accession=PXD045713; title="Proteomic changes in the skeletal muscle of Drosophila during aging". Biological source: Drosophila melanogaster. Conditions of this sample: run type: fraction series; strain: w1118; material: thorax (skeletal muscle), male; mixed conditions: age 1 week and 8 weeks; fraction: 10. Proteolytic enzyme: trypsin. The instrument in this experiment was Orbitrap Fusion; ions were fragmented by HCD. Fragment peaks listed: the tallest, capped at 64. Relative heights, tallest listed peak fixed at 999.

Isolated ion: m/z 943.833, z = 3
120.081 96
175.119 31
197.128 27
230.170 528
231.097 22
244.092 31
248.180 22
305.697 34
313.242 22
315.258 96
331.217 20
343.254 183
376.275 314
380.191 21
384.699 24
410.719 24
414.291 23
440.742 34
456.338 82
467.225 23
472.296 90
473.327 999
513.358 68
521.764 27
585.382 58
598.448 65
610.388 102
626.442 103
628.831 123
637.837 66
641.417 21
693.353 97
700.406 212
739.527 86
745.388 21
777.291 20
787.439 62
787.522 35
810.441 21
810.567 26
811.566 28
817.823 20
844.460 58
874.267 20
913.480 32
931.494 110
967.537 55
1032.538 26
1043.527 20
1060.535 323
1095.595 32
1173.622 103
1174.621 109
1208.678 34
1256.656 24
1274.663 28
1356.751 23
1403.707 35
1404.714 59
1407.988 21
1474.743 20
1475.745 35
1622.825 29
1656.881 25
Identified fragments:
376.275	y_1 +K(+229.16)
473.327	y_2 +P
610.388	y_3 +H
305.697	y_3(2+)
967.537	y_6 +DEL
1095.595	y_7 +Q
1208.678	y_8 +L
1656.881	y_12
343.254	b_1 +(+229.16)-L
472.296	b_2 +E
585.382	b_3 +I
700.406	b_4 +D
787.439	b_5 +S
844.460	b_6 +G
931.494	b_7 +S
1060.535	b_8 +E
1173.622	b_9 +L
1274.663	b_10 +T
1403.707	b_11 +E
1474.743	b_12 +A
913.480	b_7-H2O
1256.656	b_10-H2O
315.258	a_1
1032.538	a_8
231.097	int TE
244.092	int QD
380.191	int ELH
120.081	imm(F)
230.170	intact tag
1174.621	b_9+i
1404.714	b_11+i
1475.745	b_12+i
Possible peptides:
- (+229.16)-LEIDSGSELTEAFLQDELHPK(+229.16) - 99%
Modifications: a TMT 6/10/11-plex tag on the N-terminus and a TMT 6/10/11-plex tag on K21
Molecular formula: C120[13C]8H203N27[15N]2O42
Theoretical neutral mass: 2828.4849 Da
Bonds covered: 18 of 20
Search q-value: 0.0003
Protein: Twinfilin (twf, Q9VFM9)
Order not shown by the fragments: D16-L18